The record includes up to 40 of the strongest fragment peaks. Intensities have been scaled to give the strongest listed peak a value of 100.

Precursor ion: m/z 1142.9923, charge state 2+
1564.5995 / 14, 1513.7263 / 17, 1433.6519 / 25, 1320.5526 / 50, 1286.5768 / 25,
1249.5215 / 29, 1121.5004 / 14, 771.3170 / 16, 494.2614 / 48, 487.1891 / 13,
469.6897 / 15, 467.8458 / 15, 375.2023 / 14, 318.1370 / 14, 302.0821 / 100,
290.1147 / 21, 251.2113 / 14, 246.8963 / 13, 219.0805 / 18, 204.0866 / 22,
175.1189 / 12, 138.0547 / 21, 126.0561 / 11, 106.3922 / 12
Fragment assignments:
y1: 175.1189
y10: 1249.5215
y11: 1320.5526
y12: 1433.6519
b2: 219.0805
b3: 290.1147
b12: 1286.5768
Rank 1: AM[Oxidation]ALNM[Oxidation]GMLASYDQSAEYMR
How sure: tentative
Also possible: AM[Oxidation]ALNMGM[Oxidation]LASYDQSAEYMR [tentative]
Measured neutral mass: 2283.970 Da

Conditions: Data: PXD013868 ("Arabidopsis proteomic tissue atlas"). Biological source: Arabidopsis thaliana. Conditions of this sample: strain: Columbia-0; genotype: wild type. The digest was prepared with trypsin. Note that the data were acquired on Q Exactive HF with HCD fragmentation.